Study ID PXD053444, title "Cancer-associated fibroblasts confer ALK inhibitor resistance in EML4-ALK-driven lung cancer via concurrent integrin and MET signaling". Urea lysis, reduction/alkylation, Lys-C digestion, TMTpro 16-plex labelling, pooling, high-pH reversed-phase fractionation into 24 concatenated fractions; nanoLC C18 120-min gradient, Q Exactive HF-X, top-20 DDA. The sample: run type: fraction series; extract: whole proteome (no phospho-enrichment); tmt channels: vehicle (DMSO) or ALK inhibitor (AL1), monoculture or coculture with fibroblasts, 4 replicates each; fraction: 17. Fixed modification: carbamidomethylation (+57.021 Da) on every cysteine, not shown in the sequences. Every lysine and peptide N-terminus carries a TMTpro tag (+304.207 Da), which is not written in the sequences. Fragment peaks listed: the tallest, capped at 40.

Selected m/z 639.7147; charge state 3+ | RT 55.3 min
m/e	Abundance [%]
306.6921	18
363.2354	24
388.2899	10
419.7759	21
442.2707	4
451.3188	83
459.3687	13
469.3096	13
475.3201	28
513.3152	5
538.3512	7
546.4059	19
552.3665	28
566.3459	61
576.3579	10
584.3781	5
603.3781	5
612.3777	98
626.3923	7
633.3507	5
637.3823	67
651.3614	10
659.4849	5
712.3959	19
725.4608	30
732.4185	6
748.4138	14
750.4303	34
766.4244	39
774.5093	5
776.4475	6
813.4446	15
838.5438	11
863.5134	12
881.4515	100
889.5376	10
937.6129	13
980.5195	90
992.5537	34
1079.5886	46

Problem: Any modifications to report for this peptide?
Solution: No reportable modification.

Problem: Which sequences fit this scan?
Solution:
#1 LGHILVVDEADK [99%]

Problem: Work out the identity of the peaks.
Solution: 451.3188 y1; 566.3459 y2; 637.3823 y3; 766.4244 y4; 881.4515 y5; 980.5195 y6; 1079.5886 y7; 475.3201 b2; 612.3777 b3; 306.6921 b3^2; 725.4608 b4; 363.2354 b4^2; 838.5438 b5; 419.7759 b5^2; 937.6129 b6; 469.3096 b6^2; 576.3579 b8^2; 748.4138 y4-H2O; 584.3781 a3

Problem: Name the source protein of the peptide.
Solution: von Willebrand factor A domain-containing protein 8 (VWA8, A3KMH1), residues 840 to 851.

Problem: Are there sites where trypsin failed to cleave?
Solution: No site was missed.

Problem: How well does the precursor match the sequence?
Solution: The deviation from the calculated m/z of 639.7149 is -0.3 ppm.